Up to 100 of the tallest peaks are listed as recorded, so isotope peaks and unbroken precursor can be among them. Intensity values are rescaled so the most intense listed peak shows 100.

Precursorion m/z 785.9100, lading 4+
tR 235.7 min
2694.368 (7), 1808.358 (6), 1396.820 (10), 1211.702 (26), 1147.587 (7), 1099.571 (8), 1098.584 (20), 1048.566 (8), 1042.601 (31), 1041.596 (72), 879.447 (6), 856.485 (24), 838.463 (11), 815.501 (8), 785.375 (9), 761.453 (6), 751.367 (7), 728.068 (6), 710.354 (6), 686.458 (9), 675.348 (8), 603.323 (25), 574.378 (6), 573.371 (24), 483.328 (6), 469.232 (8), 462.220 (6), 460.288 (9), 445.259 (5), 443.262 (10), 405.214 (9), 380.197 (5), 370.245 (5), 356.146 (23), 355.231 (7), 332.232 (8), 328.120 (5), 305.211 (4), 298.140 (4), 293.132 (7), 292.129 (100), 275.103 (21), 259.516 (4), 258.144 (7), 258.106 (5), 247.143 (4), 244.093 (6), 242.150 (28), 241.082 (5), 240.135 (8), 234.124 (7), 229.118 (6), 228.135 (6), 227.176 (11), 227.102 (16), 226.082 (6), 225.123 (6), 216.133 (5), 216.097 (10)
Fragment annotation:
216.097,QS internal
226.082,EN-H2O internal
227.102,PE internal
227.176,LI internal
242.150,QL internal
244.093,EN internal
258.106,QE internal
275.103,b2-NH3
292.129,b2
293.132,b2+i
332.232,y3
356.146,PEE internal
370.245,IQK internal
405.214,b3
443.262,y4-NH3
460.288,y4
469.232,LPEE internal
483.328,LIQK internal
573.371,y5
574.378,y5+i
686.458,y6
815.501,y7
1041.596,y9
1042.601,y9+i
1211.702,y11
Best match: YQLQSQENFEAFMKAIGLPEELIQKGK selected as M+1 (fairly high)
PTMs: none | Formula: C142H223N35O43S | Share of listed intensity explained: 63% | Bond coverage: 9 of 26 | From protein: Fatty acid-binding protein, liver (FABP1, P07148) | Position in protein: 7-33 | Observed mass: 3139.611 Da (M+1 peak)

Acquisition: The sample derives from Homo sapiens. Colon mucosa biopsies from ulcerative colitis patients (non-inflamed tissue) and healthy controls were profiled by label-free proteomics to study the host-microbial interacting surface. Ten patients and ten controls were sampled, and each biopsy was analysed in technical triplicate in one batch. Experimental condition: material: colon mucosa biopsy (sigmoid); clinical group: ulcerative colitis (non-inflamed tissue); method: nanoLC C18, Q Exactive Plus, positive DDA, label-free. The protease used was trypsin. Fragmentation used: HCD.